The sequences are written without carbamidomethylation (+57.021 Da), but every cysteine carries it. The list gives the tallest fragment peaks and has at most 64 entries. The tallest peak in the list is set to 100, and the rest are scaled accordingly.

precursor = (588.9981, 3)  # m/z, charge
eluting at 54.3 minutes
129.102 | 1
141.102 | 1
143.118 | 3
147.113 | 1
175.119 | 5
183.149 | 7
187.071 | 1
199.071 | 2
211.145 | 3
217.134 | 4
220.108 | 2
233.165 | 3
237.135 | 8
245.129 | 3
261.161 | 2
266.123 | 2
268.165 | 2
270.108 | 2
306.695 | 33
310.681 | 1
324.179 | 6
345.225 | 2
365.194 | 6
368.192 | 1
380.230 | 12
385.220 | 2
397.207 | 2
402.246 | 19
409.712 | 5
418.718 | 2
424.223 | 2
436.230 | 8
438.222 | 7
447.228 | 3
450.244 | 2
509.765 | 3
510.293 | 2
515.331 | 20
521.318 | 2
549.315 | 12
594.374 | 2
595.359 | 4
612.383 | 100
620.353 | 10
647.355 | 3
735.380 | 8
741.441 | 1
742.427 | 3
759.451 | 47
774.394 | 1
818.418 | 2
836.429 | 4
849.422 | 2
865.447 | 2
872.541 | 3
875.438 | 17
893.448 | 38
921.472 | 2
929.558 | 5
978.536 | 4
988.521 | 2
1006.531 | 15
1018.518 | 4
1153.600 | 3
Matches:
1. VHQALADTGIFPLGGIR | high, 99%
Modified residues: none
Elemental formula: C80H129N23O22
Precursor mass error: +2.4 ppm
Share of listed intensity explained: 91%
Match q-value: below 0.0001
Protein: 5-carboxymethyl-2-hydroxymuconate Delta-isomerase (GPY51_03470, A0A6L9JGJ0)
Observed mass: 1763.972 Da
Matched peaks:
175.12  y1
183.15  internal-PL-28
187.07  internal-AD
211.15  internal-PL
217.13  internal-FP-28
233.17  internal-IF-28
237.14  b2
245.13  internal-FP
261.16  internal-IF
266.12  internal-HQ
268.17  internal-PLG
306.70  y6^2
310.68  b6^2
345.23  y3
365.19  b3
368.19  b7^2
380.23  y7^2
385.22  y4-17
402.25  y4
409.71  b8-18^2
418.72  b8^2
436.23  b4
438.22  b9-18^2
447.23  b9^2
450.24  internal-HQAL
510.29  y15^3
515.33  y5
521.32  a5
549.32  b5
595.36  y6-17
612.38  y6
620.35  b6
735.38  b7
742.43  y7-17
759.45  y7
818.42  b8-18
836.43  b8
865.45  a9
872.54  y8
875.44  b9-18
893.45  b9
929.56  y9
978.54  a10
988.52  b10-18
1006.53  b10
1153.60  b11

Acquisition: The analysed material came from Photorhabdus laumondii. For digestion, trypsin was used. Instrument of acquisition: Q Exactive.